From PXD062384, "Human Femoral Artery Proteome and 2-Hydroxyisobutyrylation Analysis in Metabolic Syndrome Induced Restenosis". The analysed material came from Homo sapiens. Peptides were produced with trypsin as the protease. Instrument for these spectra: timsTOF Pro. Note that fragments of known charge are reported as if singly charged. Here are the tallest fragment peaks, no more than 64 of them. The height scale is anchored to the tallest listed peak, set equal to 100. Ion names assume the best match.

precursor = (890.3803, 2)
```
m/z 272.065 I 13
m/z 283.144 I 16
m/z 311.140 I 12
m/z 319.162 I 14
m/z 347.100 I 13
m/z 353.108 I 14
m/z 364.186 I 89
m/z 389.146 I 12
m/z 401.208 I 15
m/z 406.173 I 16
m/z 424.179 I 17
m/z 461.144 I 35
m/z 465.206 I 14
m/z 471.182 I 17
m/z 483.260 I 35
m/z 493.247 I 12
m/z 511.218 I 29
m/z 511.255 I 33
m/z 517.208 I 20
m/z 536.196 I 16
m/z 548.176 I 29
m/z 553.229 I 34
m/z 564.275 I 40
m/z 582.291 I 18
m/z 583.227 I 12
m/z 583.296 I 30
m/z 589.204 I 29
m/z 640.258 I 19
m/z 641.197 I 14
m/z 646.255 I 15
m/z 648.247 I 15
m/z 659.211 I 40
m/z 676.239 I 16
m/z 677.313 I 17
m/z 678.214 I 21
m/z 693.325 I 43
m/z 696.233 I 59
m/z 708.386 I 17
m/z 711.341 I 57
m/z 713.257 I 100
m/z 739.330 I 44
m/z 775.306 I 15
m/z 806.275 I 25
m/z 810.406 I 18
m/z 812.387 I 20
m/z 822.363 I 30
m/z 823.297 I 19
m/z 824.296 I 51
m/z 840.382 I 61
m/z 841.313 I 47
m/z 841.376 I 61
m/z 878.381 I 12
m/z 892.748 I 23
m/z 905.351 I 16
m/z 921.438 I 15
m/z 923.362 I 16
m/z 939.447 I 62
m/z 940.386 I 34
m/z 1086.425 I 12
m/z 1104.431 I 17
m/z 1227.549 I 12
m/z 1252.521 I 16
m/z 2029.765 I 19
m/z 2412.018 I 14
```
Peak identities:
- y4, 424.18
- y5 +E, 553.23
- y6 +C[Carbamidomethyl], 713.26
- y7 +Q, 841.31
- y8 +V, 940.39
- b3 +TVY, 364.19
- b4 +F, 511.26
- b5 +A, 582.29
- b6 +E, 711.34
- b7 +E, 840.38
- b8 +V, 939.45
- b10 +QC[Carbamidomethyl], 1227.55
- y4-H2O, 406.17
- y5-NH3, 536.20
- y6-NH3, 696.23
- y7-H2O, 823.30
- y7-NH3, 824.30
- y8-NH3, 923.36
- b4-H2O, 493.25
- b5-H2O, 564.28
- b6-H2O, 693.33
- b7-H2O, 822.36
- b8-H2O, 921.44
- a4, 483.26
- a7, 812.39
- int. YF-CO, 283.14
- int. YF, 311.14
- int. C[Carbamidomethyl]EG, 347.10
- int. C[Carbamidomethyl]EGN, 461.14
- int. YFAE, 511.22
- int. EVQC[Carbamidomethyl], 517.21
Candidates, best first: {"TVYFAEEVQC[Carbamidomethyl]EGNSF": "99%"}
Species: Homo sapiens | Precursor neutral mass: 1778.746 Da | Termini: one end was not made by the enzyme